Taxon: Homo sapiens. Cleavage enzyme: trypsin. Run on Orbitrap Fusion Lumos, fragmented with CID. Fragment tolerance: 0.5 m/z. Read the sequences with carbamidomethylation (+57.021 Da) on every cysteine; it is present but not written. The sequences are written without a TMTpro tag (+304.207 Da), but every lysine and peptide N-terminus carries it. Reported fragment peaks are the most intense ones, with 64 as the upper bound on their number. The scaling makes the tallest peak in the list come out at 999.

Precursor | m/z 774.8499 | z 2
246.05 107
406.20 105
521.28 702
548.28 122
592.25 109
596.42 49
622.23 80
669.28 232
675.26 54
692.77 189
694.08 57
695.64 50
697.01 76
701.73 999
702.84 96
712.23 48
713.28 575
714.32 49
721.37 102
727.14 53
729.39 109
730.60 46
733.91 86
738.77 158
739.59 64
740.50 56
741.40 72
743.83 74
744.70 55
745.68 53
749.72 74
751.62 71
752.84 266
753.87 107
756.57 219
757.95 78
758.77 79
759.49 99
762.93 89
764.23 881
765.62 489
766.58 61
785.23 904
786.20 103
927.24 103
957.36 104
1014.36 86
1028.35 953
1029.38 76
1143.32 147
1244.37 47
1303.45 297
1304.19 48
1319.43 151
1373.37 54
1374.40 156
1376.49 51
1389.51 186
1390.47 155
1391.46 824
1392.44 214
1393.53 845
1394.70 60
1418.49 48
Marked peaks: 246.05: y2, 622.23: y5, 785.23: y6, 957.36: y8, 1028.35: y9, 1143.32: y10, 406.20: b1, 521.28: b2, 592.25: b3, 764.23: b5, 927.24: b6, 1014.36: b7, 1303.45: b9, 1374.40: b10, 765.62: parent-H2O^2, 786.20: y6+i, 1029.38: y9+i
Interpretation: TDAGDYSCEAR
Certainty: 99%
Molecular formula: C56[13C]7H98N16[15N]2O25S
Precursor mass error: +0.4 ppm
Cleavages seen: 8 of 10
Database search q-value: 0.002
Species: Homo sapiens
Neutral mass: 1547.685 Da